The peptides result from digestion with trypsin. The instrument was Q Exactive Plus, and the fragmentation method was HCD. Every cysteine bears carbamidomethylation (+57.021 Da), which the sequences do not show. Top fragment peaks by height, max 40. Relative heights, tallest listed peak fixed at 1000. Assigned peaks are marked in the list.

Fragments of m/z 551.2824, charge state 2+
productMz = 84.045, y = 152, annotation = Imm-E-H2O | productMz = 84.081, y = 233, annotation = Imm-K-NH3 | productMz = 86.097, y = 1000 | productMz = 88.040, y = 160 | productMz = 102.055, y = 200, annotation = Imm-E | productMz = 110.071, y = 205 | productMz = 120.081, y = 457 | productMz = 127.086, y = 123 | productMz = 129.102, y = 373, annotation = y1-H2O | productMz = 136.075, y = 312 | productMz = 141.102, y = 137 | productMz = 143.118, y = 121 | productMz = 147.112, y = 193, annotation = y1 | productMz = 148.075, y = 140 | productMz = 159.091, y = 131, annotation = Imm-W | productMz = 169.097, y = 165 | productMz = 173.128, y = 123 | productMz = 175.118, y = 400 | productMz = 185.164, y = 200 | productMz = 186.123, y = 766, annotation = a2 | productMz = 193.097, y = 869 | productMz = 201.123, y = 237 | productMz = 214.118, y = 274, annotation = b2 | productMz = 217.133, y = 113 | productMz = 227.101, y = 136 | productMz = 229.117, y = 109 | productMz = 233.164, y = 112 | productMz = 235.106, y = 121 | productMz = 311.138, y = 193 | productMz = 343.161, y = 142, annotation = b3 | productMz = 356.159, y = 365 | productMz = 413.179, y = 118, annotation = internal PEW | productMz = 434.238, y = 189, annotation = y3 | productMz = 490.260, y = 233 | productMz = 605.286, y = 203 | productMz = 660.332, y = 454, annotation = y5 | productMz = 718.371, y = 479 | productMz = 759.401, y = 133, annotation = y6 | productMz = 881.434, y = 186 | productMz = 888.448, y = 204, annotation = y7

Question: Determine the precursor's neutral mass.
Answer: Taking the proton mass 1.00728 off the m/z and then multiplying by 2 gives 1100.550 Da.

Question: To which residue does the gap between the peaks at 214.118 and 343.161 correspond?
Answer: The spacing of 129.043 matches glutamate (E), whose residue mass is 129.043.

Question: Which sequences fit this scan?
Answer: NVEVPEWTK - 0.99

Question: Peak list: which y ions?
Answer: y1, y3, y5, y6 and y7.

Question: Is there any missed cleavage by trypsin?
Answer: It has none.

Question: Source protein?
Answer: AP-3 complex subunit beta-2 (Ap3b2, Q9JME5), residues 655 to 663.